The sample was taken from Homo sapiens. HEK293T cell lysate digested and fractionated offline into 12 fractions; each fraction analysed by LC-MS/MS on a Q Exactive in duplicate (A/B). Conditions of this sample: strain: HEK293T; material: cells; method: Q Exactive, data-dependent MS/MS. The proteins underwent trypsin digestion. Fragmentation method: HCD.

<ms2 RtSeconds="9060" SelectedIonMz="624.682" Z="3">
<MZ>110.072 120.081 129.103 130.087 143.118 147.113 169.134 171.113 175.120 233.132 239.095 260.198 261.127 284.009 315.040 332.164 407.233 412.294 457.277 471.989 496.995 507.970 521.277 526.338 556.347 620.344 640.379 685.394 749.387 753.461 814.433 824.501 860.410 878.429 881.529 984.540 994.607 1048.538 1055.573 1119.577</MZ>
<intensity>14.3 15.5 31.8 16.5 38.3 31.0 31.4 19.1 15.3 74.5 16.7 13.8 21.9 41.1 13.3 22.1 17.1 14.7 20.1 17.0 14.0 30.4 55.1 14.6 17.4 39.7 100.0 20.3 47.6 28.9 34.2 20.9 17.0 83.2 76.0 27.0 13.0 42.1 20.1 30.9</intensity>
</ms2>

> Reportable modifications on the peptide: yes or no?
Yes. What should be reported: oxidation on M15.

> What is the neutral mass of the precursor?
Computed: 1871.024 Da. Method: (m/z − 1.00728) × 3.

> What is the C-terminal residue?
It is lysine (K).

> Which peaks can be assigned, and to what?
640.379 = b(6); 878.429 = y(7); 881.529 = b(9); 233.132 = internal M[Oxidation]I-CO; 521.277 = y(4); 749.387 = y(6); 1048.538 = y(9); 620.344 = y(5); 143.118 = internal AV-CO; 814.433 = y(7)-CH4SO; 129.103 = y(1)-H2O; 147.113 = y(1); 1119.577 = y(10); 753.461 = b(7); 984.540 = y(9)-CH4SO; 261.127 = internal M[Oxidation]I; 824.501 = b(8); 685.394 = y(6)-CH4SO; 457.277 = y(4)-CH4SO; 1055.573 = y(10)-CH4SO; 171.113 = internal AV; 556.347 = y(5)-CH4SO; 407.233 = y(3); 130.087 = y(1)-NH3; 412.294 = b(4); 526.338 = b(5); 260.198 = y(2); 994.607 = b(10)

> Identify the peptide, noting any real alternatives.
KLAVNNIAGIEEVNM[Oxidation]IK
Estimated confidence: 0.99